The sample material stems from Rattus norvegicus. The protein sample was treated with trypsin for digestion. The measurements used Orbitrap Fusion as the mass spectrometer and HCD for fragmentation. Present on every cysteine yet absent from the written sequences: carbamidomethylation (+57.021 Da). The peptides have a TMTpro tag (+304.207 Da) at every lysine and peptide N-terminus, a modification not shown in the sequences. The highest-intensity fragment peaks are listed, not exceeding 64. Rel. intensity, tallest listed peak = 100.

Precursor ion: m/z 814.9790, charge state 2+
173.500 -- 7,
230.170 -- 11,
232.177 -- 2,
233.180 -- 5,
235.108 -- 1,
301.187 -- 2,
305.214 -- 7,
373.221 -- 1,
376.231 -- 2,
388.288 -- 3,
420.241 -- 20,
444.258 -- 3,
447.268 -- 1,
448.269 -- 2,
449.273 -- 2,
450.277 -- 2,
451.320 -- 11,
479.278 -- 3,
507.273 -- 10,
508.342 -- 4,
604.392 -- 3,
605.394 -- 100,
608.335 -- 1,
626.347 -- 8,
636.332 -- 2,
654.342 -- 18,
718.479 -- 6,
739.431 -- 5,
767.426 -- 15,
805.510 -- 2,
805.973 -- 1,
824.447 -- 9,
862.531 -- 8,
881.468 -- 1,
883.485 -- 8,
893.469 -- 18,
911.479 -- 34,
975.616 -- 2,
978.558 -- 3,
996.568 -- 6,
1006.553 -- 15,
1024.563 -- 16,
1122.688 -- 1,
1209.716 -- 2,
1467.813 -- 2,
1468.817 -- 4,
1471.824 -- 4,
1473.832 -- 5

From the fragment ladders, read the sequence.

The uncharged mass of the precursor at m/z 814.9790 (2+) is 1627.943 Da.

y ladder (C-terminus first), start = water + proton (19.018):
y1 451.320: +432.302 = K(+304.21)
y2 508.342: +57.022 = G
y3 605.394: +97.052 = P
y4 718.479: +113.085 = L/I
y5 805.510: +87.031 = S
y6 862.531: +57.021 = G
y7 975.616: +113.085 = L/I
y8 1122.688: +147.072 = F
y9 1209.716: +87.028 = S
Spacing between the final y ion and MH+: 419.23 = D with the terminal +304.21

Stepping through the b ions from the N-terminus, beginning from a proton (1.007):
b1 420.241: +419.234 = D with the terminal +304.21
b2 507.273: +87.032 = S
b3 654.342: +147.069 = F
b4 767.426: +113.084 = L/I
b5 824.447: +57.021 = G
b6 911.479: +87.032 = S
b7 1024.563: +113.084 = L/I
Delta mass, final b ion to full peptide (MH+ minus water): 586.38 = an unread stretch

Record: peptide DSFLGSIPGK, matched; mass 1627.943 Da, calculated. The steps do not tell L from I, so the letters chosen there are not shown by the ladders.

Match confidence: almost certain
Explained peaks: 235.108 SF internal | 305.214 tag ion | 420.241 b1 | 451.320 y1 | 479.278 a2 | 507.273 b2 | 508.342 y2 | 605.394 y3 | 626.347 a3 | 636.332 b3-H2O | 654.342 b3 | 718.479 y4 | 739.431 a4 | 767.426 b4 | 805.510 y5 | 805.973 precursor-H2O^2+ | 824.447 b5 | 862.531 y6 | 883.485 a6 | 893.469 b6-H2O | 911.479 b6 | 975.616 y7 | 996.568 a7 | 1006.553 b7-H2O | 1024.563 b7 | 1122.688 y8 | 1209.716 y9